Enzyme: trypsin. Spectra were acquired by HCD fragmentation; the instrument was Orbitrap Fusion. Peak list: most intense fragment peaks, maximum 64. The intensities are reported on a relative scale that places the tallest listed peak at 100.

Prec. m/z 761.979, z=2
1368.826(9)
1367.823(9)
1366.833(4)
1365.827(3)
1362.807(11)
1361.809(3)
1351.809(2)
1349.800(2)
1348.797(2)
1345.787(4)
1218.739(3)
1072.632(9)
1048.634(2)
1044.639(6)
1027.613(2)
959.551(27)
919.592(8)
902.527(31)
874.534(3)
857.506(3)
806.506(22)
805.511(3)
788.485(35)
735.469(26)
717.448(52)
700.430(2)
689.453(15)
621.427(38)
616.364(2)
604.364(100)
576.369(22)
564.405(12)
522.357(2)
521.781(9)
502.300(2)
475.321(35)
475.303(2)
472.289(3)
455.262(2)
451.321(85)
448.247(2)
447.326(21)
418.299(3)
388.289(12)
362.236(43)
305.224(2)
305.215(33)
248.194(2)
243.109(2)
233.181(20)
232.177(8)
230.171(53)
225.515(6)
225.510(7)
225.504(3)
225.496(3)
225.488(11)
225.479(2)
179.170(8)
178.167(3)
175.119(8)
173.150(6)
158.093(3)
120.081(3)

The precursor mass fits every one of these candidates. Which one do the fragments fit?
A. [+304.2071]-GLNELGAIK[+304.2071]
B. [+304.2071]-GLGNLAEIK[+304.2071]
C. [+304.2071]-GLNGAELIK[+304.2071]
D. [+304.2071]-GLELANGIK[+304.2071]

Select D ([+304.2071]-GLELANGIK[+304.2071]).

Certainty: 99%
Peak identities: {"internal-ANG": 243.109, "tag ion": 305.215, "b1": 362.236, "a2": 447.326, "y1": 451.321, "b2": 475.321, "y2": 564.405, "a3": 576.369, "b3": 604.364, "y3": 621.427, "a4": 689.453, "b4": 717.448, "y4": 735.469, "b5": 788.485, "y5": 806.506, "a6": 874.534, "b6": 902.527, "y6": 919.592, "b7": 959.551, "a8": 1044.639, "y7": 1048.634, "b8": 1072.632}